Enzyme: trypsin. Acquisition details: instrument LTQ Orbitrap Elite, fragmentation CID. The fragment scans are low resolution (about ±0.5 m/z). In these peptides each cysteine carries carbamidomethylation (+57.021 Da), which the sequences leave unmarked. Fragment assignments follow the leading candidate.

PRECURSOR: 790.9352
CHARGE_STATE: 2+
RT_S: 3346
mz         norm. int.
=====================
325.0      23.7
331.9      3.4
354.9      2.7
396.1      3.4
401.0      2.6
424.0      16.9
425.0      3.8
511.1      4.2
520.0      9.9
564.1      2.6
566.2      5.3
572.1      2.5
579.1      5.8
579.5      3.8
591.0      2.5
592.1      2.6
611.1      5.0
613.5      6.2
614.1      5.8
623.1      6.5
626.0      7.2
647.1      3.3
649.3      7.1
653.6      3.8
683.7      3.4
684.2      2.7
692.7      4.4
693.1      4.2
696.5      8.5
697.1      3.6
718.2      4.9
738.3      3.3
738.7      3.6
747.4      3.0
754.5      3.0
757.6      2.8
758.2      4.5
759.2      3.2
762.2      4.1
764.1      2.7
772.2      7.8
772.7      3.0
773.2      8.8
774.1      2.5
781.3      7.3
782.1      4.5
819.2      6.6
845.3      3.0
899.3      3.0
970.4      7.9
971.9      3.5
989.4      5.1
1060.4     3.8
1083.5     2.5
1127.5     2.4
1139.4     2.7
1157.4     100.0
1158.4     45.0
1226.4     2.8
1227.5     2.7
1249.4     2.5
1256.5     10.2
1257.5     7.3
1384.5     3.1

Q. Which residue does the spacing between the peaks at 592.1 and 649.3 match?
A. The spacing of 57.2 matches glycine (G), whose residue mass is 57.0.

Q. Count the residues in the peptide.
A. Length: 16 residues.

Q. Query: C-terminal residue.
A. That is lysine (K).

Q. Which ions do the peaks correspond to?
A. 331.9 = y3, 647.1 = y6, 718.2 = y7, 819.2 = y8, 989.4 = y10, 1060.4 = y11, 1157.4 = y12, 1256.5 = y13, 1384.5 = y14, 692.7 = y14^2, 325.0 = b3, 424.0 = b4, 592.1 = b6, 649.3 = b7, 762.2 = b8, 1249.4 = b13, 1139.4 = y12-H2O, 845.3 = b9-H2O, 396.1 = a4, 564.1 = a6, 425.0 = b4 13C, 1158.4 = y12 13C, 1257.5 = y13 13C

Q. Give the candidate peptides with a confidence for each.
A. PVQVPAGITATVDGQK
Posterior probability: 0.99